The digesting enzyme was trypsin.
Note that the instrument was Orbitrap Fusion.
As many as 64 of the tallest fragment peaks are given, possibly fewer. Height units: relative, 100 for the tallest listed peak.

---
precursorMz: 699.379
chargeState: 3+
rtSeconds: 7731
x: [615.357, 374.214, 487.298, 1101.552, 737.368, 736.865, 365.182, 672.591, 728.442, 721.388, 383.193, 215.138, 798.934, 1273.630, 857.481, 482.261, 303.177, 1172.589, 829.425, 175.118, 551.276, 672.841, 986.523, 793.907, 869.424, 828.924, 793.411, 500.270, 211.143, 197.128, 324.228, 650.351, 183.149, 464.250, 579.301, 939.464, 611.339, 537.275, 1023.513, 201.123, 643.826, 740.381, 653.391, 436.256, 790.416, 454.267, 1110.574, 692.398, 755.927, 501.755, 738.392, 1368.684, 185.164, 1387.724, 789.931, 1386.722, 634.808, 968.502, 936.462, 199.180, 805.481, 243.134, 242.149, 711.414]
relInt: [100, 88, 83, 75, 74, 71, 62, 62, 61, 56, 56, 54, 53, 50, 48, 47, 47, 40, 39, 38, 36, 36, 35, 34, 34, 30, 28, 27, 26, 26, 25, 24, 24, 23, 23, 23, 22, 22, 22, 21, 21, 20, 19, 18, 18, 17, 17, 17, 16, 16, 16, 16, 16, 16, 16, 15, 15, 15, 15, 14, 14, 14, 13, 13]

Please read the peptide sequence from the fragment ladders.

The precursor sits at m/z 699.379 with charge 3+, so the neutral mass is 2095.115 Da.

y fragments, read from the C-terminus, starting with one water and one proton (19.018):
y1 175.118: +156.100 = R
y2 303.177: +128.059 = Q
y3 374.214: +71.037 = A
y4 487.298: +113.084 = L/I
y5 615.357: +128.059 = Q
y6 728.442: +113.085 = L/I
y7 857.481: +129.039 = E
y8 986.523: +129.042 = E
y9 1101.552: +115.029 = D
y10 1172.589: +71.037 = A
y11 1273.630: +101.041 = T
y12 1386.722: +113.092 = L/I
MH+ minus the last y ion: 709.40 = an unread stretch

From the N-terminus, the b series, with one proton (1.007) as its origin:
b2 243.134: +242.127 = a gap that may be E + L/I, or K + N (this step gives no order)
b? 500.270: +257.136 = a gap that may be A + W, or E + K, or R + T (this step gives no order)
b? 1368.684: +868.414 = an unread stretch

Across the two ladders, b 500.270 to the complement of y 1386.722: 210.14 = a gap that may be L/I + P (this step gives no order)

From these steps alone: [242.127 Da][257.136 Da][210.14 Da]LTADEELQLAQR. Read L as L or I.

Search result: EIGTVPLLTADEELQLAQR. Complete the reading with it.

EI weighs 242.127, for the gap of 242.127.
GTV weighs 257.138, for the gap of 257.136.
PL weighs 210.137, for the gap of 210.14.
Whole peptide: calculated 2095.116 Da, measured 2095.115.

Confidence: 0.99
Peak assignments: y1+ 175.118 | y2+ 303.177 | y3+ 374.214 | y4+ 487.298 | y5+ 615.357 | y6+ 728.442 | y7+ 857.481 | y8+ 986.523 | y9+ 1101.552 | y9++ 551.276 | y10+ 1172.589 | y11+ 1273.630 | y12+ 1386.722 | y14++ 798.934 | b2+ 243.134 | b5+ 500.270 | b13+ 1368.684 | y6-NH3+ 711.414 | y14-H2O++ 789.931 | y14-NH3++ 790.416 | b4-H2O+ 383.193 | b5-H2O+ 482.261 | b7-H2O+ 692.398 | b8-H2O+ 805.481 | a2+ 215.138 | internal-PL-CO 183.149 | internal-VP 197.128 | internal-TV 201.123 | internal-PL 211.143 | internal-LQ 242.149 | internal-PLL 324.228 | internal-PLLTAD 611.339 | y12+ isotope 1387.724